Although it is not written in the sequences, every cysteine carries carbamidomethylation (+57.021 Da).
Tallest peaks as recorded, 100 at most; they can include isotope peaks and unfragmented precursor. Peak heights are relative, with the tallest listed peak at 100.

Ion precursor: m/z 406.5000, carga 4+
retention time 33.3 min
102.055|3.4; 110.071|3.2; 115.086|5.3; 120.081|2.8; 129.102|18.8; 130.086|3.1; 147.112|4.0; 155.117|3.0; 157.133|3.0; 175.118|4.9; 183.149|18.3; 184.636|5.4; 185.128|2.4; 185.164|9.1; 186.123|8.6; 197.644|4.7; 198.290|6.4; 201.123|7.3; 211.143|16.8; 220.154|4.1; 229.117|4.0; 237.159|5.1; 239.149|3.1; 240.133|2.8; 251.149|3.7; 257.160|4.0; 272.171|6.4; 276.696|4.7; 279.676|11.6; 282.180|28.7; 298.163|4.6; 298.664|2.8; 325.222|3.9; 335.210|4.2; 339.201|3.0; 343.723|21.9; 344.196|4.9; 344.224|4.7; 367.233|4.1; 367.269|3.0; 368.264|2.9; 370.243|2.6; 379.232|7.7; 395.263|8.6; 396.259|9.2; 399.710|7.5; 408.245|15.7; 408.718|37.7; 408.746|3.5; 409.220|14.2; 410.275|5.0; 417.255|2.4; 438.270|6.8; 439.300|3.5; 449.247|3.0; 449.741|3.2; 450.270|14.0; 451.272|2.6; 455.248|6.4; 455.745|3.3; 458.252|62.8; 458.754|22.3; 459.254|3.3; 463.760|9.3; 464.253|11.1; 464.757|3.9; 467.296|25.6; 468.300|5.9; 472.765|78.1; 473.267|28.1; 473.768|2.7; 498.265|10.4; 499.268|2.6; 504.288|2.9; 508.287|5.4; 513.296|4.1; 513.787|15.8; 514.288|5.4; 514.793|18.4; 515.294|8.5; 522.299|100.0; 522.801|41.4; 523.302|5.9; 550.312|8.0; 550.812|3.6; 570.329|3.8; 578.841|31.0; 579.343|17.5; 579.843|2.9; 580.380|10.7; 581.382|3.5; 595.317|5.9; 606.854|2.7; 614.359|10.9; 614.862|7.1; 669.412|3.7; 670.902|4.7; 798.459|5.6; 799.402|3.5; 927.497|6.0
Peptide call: GKPLALVEEIRNRK [very likely, 90%]
Formula: C71H127N23O20
Matched intensity: 65%
Bond coverage: 10 of 13
Species: Homo sapiens
Residues the ladder does not order: G1-K2, I10-R11, N12-R13
Fragment matches:
| m/z | ion |
|---|---|
| 102.055 | immonium E |
| 129.102 | y1-H2O |
| 130.086 | y1-NH3 |
| 147.112 | y1 |
| 157.133 | int LA-CO |
| 183.149 | int PL-CO |
| 185.128 | int LA |
| 186.123 | b2 |
| 201.123 | int VE-CO |
| 211.143 | int PL |
| 229.117 | int VE |
| 282.180 | b6-NH3^2 |
| 335.210 | y5-NH3^2 |
| 343.723 | y5^2 |
| 344.224 | y5^2 13C |
| 368.264 | a4 |
| 379.232 | b4-NH3 |
| 395.263 | int PLAL |
| 396.259 | b4 |
| 408.245 | y6^2 |
| 408.746 | y6^2 13C |
| 410.275 | int KPLA |
| 417.255 | y3 |
| 439.300 | a5 |
| 450.270 | b5-NH3 |
| 451.272 | b5-NH3 13C |
| 463.760 | y7-H2O^2 |
| 464.253 | y7-NH3^2 |
| 464.757 | y7-NH3^2 13C |
| 467.296 | b5 |
| 468.300 | b5 13C |
| 472.765 | y7^2 |
| 473.267 | y7^2 13C |
| 473.768 | y7^2 13C2 |
| 513.296 | y8-H2O^2 |
| 513.787 | y8-NH3^2 |
| 514.288 | y8-NH3^2 13C |
| 522.299 | y8^2 |
| 522.801 | y8^2 13C |
| 523.302 | y8^2 13C2 |
| 570.329 | y9-NH3^2 |
| 578.841 | y9^2 |
| 579.343 | y9^2 13C |
| 579.843 | y9^2 13C2 |
| 580.380 | b6 |
| 581.382 | b6 13C |
| 614.359 | y10^2 |
| 614.862 | y10^2 13C |
| 669.412 | y5-NH3 |
| 670.902 | y11^2 |
| 798.459 | y6-NH3 |
| 927.497 | y7-NH3 |

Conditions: Sample source (organism): Homo sapiens. The sample: strain: HEK293; material: cells; extract: total proteome; method: SILAC labelling; fraction: 06. The enzyme used for digestion was trypsin. Fragmented by HCD.